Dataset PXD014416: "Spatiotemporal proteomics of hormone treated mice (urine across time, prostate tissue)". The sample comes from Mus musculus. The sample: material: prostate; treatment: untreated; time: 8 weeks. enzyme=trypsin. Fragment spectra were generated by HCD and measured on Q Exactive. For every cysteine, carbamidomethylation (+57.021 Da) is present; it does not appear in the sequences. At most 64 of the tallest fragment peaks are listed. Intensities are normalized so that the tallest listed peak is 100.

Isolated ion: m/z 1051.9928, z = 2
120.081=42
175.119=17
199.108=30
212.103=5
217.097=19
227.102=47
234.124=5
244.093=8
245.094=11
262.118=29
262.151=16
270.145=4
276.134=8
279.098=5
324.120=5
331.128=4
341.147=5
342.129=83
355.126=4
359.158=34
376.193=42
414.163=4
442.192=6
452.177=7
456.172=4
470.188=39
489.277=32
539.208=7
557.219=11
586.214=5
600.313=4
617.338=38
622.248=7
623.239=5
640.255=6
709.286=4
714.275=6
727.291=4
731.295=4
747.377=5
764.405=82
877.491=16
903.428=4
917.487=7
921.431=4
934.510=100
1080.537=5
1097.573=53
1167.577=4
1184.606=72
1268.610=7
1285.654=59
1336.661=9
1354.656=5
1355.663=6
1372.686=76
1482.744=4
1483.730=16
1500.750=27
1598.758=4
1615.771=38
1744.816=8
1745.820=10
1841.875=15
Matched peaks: 175.119 is y1; 262.151 is y2; 376.193 is y3; 489.277 is y4; 617.338 is y5; 764.405 is y6; 877.491 is y7; 934.510 is y8; 1097.573 is y9; 1184.606 is y10; 1285.654 is y11; 1372.686 is y12; 1500.750 is y13; 1615.771 is y14; 1744.816 is y15; 1841.875 is y16; 921.431 is y16²⁺; 262.118 is b2; 731.295 is b6; 600.313 is y5-NH3; 747.377 is y6-NH3; 917.487 is y8-NH3; 1080.537 is y9-NH3; 1167.577 is y10-NH3; 1355.663 is y12-NH3; 1482.744 is y13-H2O; 1483.730 is y13-NH3; 1598.758 is y14-NH3; 245.094 is b2-NH3; 586.214 is b5-NH3; 714.275 is b6-NH3; 234.124 is a2; 199.108 is internal PE-CO; 212.103 is internal NP; 227.102 is internal PE; 244.093 is internal DQ; 276.134 is internal FQ; 324.120 is internal PED-H2O; 341.147 is internal NPE; 342.129 is internal PED; 456.172 is internal NPED; 470.188 is internal PEDQ; 557.219 is internal PEDQS; 120.081 is Imm-F; 1745.820 is y15 iso1
Shortlist: {"FNPEDQSTSYGIFQINSR": 0.99}
Modifications: none
Formula: C92H135N25O32
Precursor error: +0.3 ppm
Share of listed intensity explained: 88%
Cleavages seen: 16 of 17
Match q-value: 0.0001
Protein match: 9530003J23Rik protein (Lyz3, Q8BM26)
Location: 66-83
Precursor neutral mass: 2101.971 Da
Order not fixed by the main ion series: F1-N2